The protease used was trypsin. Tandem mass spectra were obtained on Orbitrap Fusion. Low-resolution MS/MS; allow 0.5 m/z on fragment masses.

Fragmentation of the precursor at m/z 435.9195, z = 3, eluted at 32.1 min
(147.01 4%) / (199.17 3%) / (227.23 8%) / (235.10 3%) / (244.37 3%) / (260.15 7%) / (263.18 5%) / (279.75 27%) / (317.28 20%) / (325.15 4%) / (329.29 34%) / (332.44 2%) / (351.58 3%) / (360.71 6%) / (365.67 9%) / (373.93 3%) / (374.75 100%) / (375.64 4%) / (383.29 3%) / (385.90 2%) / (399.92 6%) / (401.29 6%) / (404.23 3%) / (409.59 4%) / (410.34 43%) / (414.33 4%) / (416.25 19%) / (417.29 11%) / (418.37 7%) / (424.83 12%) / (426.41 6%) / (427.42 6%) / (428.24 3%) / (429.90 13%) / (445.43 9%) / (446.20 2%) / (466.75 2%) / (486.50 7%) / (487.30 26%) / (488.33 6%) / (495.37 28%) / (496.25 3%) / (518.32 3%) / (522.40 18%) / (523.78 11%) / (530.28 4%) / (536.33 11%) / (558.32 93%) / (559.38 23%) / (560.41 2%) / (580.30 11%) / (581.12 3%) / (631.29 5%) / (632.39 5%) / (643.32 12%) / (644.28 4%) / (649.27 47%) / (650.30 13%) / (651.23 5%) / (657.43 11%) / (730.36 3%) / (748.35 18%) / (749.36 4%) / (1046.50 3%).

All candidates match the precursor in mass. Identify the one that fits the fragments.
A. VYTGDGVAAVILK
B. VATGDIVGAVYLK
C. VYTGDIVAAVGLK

C

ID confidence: high
Fragment ions: 374.75 [b7^2]; 558.32 [y6]; 649.27 [b6]; 410.34 [b8^2]; 329.29 [y7^2]; 495.37 [b10^2]; 279.75 [y6^2]; 487.30 [y5]; 559.38 [y6 iso1]; 317.28 [y3]; 416.25 [y4]; 748.35 [b7]; 522.40 [y11^2]; 429.90 [p-18^3]; 650.30 [b6 iso1]; 657.43 [y7]; 523.78 [b11^2]; 580.30 [b12^2]; 536.33 [b5]; 365.67 [b7-18^2]; 260.15 [y2]; 488.33 [y5 iso1]; 631.29 [b6-18]; 263.18 [b2]; 749.36 [b7 iso1]; 325.15 [b6^2]; 147.01 [y1]; 235.10 [a2]; 730.36 [b7-18]; 1046.50 [b11]; 385.90 [y8^2]